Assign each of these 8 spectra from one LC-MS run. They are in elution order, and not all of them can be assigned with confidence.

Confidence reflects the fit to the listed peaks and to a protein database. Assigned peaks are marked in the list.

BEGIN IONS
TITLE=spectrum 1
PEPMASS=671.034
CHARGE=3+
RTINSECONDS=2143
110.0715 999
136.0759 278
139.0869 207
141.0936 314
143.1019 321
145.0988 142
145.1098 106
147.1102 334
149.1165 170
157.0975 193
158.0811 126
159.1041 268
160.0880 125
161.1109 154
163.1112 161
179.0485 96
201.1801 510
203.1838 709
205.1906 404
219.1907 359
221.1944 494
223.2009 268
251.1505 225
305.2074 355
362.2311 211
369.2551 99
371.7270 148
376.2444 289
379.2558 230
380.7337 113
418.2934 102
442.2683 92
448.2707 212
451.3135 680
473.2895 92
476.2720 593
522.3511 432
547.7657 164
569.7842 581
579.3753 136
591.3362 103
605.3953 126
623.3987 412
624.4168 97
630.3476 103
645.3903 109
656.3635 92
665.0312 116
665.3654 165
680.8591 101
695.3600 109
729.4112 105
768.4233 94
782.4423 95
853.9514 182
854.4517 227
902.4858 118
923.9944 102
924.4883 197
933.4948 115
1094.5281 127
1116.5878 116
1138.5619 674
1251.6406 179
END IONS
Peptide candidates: unassigned

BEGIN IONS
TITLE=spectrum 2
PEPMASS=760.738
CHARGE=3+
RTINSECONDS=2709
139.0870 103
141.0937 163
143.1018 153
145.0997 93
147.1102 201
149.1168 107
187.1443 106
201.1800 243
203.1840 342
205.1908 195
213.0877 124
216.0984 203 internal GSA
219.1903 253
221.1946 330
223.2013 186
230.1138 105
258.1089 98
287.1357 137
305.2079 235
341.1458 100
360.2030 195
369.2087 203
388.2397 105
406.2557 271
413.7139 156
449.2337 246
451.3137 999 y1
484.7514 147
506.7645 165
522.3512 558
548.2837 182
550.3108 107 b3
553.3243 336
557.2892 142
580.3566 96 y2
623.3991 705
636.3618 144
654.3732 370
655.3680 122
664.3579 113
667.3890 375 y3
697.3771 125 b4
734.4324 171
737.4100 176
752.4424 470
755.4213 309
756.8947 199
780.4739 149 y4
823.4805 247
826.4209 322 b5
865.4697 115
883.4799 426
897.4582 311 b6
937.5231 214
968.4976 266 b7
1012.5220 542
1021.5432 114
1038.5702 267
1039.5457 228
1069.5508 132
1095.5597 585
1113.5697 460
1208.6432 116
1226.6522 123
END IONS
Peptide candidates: {"[+304.2054]-GTSFEAAATSGGSAISEK[+304.2054] as its M+1 isotope": "very high, 98%"}
Residues the ladder does not order: G1-S3, A8-A14

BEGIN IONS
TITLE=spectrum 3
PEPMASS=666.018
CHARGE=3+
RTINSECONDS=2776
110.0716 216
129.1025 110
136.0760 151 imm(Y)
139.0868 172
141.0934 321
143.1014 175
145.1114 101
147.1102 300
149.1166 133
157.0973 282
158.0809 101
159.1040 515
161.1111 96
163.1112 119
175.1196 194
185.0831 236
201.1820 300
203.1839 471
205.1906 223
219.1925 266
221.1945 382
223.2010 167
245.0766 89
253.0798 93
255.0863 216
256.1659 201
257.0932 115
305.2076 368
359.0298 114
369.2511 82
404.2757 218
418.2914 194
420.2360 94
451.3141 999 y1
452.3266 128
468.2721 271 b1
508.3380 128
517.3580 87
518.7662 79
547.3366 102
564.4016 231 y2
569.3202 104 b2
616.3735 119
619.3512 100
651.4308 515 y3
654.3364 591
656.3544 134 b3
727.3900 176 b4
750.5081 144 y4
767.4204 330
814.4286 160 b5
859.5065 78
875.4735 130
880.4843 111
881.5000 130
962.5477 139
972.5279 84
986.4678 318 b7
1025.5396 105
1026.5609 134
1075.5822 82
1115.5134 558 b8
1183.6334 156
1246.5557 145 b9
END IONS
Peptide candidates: {"[+304.2054]-YTSASGDEMVSLK[+304.2054]": "very high, 99%"}
Cleavage: one end was not made by the enzyme
Residues the ladder does not order: G6-D7

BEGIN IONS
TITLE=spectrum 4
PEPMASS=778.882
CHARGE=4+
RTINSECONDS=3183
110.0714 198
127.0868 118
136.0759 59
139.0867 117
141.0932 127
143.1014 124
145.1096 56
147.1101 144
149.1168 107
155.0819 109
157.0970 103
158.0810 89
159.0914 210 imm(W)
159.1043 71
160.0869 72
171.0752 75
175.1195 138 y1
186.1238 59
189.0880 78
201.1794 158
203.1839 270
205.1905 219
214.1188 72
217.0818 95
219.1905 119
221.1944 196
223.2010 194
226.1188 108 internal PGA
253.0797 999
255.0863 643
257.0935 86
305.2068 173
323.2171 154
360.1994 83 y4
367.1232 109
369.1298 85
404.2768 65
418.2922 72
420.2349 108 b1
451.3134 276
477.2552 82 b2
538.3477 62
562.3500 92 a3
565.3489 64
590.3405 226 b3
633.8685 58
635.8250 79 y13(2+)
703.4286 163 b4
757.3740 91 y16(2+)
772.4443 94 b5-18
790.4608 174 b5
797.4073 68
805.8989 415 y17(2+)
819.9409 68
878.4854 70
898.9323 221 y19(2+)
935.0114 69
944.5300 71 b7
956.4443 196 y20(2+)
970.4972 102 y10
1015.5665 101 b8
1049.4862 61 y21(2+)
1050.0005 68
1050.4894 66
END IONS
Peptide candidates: {"[+304.2054]-DGLLSPGAWN[+0.9840]GEPGGEGSRPVTPSEGAGR": "high, 90%"}
Residues the ladder does not order: P6-G7, G11-E12, G14-E16, G17-R19, P20-E25, G26-G28

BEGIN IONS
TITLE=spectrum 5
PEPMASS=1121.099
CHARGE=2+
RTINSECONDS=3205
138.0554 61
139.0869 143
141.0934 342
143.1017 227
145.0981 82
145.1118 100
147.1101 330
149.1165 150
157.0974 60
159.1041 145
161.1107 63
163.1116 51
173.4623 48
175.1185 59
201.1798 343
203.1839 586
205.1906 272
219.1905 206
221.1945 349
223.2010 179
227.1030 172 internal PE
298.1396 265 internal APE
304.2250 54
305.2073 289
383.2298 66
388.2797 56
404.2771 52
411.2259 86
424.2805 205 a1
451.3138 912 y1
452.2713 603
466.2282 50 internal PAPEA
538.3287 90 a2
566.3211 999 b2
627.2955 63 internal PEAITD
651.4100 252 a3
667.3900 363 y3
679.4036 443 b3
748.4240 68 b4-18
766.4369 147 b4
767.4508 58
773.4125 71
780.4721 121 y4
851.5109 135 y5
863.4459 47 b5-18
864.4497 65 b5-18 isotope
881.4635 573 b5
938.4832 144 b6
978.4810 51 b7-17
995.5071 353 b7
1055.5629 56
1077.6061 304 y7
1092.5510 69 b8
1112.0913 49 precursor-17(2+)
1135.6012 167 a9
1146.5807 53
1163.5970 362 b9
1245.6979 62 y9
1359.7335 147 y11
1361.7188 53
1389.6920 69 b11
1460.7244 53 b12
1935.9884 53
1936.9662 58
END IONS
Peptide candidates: {"[+304.2054]-FNISN[+0.9840]GGPAPEAITDK[+304.2054] as its M+1 isotope": "high, 90%"}
Residues the ladder does not order: F1-N2, P10-E11, T14-D15

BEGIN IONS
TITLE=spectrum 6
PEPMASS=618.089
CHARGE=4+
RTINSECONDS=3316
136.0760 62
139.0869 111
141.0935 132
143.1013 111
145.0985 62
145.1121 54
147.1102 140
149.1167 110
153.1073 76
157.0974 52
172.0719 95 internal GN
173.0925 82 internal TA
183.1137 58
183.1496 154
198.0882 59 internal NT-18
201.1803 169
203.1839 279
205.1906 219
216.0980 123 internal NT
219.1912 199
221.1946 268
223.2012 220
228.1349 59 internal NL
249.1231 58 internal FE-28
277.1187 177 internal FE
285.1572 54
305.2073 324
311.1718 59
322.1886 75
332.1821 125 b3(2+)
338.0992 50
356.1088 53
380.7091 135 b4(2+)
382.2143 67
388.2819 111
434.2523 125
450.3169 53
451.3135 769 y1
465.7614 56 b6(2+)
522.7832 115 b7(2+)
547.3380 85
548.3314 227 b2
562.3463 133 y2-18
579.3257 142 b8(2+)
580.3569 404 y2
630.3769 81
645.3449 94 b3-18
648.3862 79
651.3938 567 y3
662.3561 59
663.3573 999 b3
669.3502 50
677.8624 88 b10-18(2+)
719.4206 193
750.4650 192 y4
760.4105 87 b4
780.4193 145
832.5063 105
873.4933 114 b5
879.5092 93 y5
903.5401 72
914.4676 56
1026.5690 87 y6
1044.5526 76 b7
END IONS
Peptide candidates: {"K[+304.2054]DDPIGNLNTAFEVAEK[+304.2054]": "moderate, 80%", "[+304.2054]-KDDPIGNLNTAFEVAEK[+304.2054]": "very low, 15%"}
Too few site-determining ions to place the modification firmly.

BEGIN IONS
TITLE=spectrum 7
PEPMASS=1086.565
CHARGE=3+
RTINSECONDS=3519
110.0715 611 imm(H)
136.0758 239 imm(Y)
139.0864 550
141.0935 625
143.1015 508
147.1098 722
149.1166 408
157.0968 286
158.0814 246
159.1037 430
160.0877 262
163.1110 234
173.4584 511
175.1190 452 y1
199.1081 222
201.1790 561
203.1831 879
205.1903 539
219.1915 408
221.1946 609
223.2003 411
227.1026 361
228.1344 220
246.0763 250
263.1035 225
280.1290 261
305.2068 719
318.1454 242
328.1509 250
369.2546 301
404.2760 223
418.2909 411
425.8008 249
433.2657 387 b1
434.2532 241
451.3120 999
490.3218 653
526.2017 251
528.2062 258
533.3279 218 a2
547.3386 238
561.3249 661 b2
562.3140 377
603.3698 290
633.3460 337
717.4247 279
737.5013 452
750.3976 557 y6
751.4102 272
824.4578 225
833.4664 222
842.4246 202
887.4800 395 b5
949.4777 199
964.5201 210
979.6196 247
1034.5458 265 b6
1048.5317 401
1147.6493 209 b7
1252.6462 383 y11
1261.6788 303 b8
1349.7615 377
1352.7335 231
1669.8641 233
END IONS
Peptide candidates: {"[+304.2054]-QQPTQFINPETPGYVGFANLPNQVHR as its M+1 isotope": "high, 90%"}
Residues the ladder does not order: P3-Q5, P9-V15, G16-L20, P21-H25

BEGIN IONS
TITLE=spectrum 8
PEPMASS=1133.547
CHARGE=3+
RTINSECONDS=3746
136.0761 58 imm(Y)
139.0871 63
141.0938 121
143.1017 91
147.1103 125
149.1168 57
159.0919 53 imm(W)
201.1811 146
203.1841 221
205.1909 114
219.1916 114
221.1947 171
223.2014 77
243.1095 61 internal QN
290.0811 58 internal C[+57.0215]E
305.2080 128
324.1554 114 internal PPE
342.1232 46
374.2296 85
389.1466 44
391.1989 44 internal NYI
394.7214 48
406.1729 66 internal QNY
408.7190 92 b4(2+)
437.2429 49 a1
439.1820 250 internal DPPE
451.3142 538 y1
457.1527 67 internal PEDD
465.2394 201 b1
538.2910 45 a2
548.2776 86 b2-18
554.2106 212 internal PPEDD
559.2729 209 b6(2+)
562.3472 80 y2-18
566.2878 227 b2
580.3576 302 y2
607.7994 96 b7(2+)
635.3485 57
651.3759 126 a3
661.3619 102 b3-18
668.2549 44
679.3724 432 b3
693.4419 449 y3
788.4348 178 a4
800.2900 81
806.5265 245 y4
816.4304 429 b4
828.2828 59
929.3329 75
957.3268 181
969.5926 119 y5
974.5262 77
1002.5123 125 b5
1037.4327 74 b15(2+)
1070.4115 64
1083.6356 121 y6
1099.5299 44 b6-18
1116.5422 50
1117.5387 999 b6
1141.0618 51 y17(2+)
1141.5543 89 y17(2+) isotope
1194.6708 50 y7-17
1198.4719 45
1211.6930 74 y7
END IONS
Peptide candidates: {"[+304.2054]-C[+57.0215]TLHWDPPEDDGGC[+57.0215]EIQNYILEK[+304.2054] as its M+1 isotope": "very high, 99%"}
Residues the ladder does not order: P8-E15

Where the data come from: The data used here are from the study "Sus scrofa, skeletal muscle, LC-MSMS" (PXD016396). Source species: Sus scrofa domesticus. Sample conditions: run type: fraction series; strain: Duroc x Landrace x Large White crossbred; material: longissimus dorsi skeletal muscle; multiplexed diets: control (1.31% lysine), lysine deficiency (0.83% lysine), lysine rescue, pooled reference; fraction: 10. Protein cleavage by trypsin. Instrument used: Orbitrap Fusion. Fragmentation used: HCD.